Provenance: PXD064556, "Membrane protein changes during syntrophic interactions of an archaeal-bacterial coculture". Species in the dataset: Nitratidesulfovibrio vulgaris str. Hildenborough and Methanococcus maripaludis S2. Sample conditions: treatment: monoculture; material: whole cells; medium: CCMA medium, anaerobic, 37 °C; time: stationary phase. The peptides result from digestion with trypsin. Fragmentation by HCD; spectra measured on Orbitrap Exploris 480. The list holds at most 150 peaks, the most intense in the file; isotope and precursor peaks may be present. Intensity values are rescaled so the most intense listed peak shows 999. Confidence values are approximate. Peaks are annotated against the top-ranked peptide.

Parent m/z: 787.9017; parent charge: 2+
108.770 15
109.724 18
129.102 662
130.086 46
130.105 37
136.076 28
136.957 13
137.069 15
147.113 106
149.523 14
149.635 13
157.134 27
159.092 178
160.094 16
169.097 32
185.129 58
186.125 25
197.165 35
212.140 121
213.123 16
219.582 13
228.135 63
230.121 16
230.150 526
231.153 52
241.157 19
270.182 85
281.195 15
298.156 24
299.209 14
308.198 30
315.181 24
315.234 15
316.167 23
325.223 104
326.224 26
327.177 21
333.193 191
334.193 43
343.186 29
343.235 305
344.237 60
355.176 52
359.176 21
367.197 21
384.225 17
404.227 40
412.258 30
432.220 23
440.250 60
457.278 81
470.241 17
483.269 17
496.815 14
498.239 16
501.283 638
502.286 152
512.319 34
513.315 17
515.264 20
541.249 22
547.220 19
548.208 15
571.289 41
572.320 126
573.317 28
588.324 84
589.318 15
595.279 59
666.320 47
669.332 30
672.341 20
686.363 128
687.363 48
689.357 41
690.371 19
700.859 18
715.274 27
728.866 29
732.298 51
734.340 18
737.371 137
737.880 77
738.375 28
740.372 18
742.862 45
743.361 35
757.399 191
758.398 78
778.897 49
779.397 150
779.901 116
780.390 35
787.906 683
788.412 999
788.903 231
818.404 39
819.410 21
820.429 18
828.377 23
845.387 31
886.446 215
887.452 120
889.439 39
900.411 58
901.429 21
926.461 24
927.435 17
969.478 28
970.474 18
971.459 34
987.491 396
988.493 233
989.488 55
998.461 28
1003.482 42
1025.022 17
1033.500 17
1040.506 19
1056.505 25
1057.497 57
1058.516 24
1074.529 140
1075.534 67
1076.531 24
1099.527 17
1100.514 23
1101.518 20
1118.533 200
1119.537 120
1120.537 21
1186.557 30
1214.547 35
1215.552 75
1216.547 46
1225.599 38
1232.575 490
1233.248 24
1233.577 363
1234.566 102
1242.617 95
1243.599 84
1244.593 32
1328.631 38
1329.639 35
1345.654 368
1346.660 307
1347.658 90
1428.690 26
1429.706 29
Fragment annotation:
147.11  y1+ +K
333.19  y2+ +W
404.23  y3+ +A
501.28  y4+ +P
572.32  y5+ +A
686.36  y6+ +N
757.40  y7+ +A
886.45  y8+ +E
987.49  y9+ +T
1118.53  y10+ +M
1232.58  y11+ +N
1345.65  y12+ +I
230.15  b2+ +TK
343.24  b3+ +I
457.28  b4+ +N
588.32  b5+ +M
818.40  b7+ +TE
889.44  b8+ +A
1003.48  b9+ +N
1074.53  b10+ +A
1242.62  b12+ +PA
1428.69  b13+ +W
129.10  y1-H2O+
130.09  y1-NH3+
315.18  y2-H2O+
316.17  y2-NH3+
483.27  y4-H2O+
669.33  y6-NH3+
740.37  y7-NH3+
969.48  y9-H2O+
1100.51  y10-H2O+
1215.55  y11-NH3+
1328.63  y12-NH3+
728.87  y13-NH3++
212.14  b2-H2O+
213.12  b2-NH3+
325.22  b3-H2O+
440.25  b4-NH3+
571.29  b5-NH3+
672.34  b6-NH3+
1057.50  b10-NH3+
1225.60  b12-NH3+
778.90  precursor-H2O++
779.40  precursor-NH3++
787.91  precursor++
169.10  AP internal
228.14  IN internal
355.18  PAW internal
359.18  INM internal
159.09  Imm-W
130.11  y1-H2O+ isotope
160.09  Imm-W isotope
231.15  b2+ isotope
326.22  b3-H2O+ isotope
344.24  b3+ isotope
502.29  y4+ isotope
687.36  y6+ isotope
758.40  y7+ isotope
779.90  precursor-NH3++ isotope
788.41  precursor++ isotope
819.41  b7+ isotope
887.45  y8+ isotope
970.47  y9-H2O+ isotope
988.49  y9+ isotope
989.49  y9+ 2nd isotope
1075.53  b10+ isotope
1076.53  b10+ 2nd isotope
1101.52  y10-H2O+ isotope
1119.54  y10+ isotope
1120.54  y10+ 2nd isotope
1216.55  y11-NH3+ isotope
1233.58  y11+ isotope
1329.64  y12-NH3+ isotope
1346.66  y12+ isotope
1347.66  y12+ 2nd isotope
Top candidate: TKINMTEANAPAWK
Chance of being right: 0.90
Theoretical neutral mass: 1573.7923 Da | Mass error: -2.2 ppm | Cleavages seen: 12 of 13 | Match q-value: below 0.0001 | Taxon: Methanococcus maripaludis | Measured neutral mass: 1573.789 Da
Looks chimeric with: LAGNGQGEGKTRDDHSKVISQAYAAYAEGR (4+, m/z 788.14): b2+ 185.13, y4+ 432.22, y6+ 666.32, y9+ 971.46, y11+ 1186.56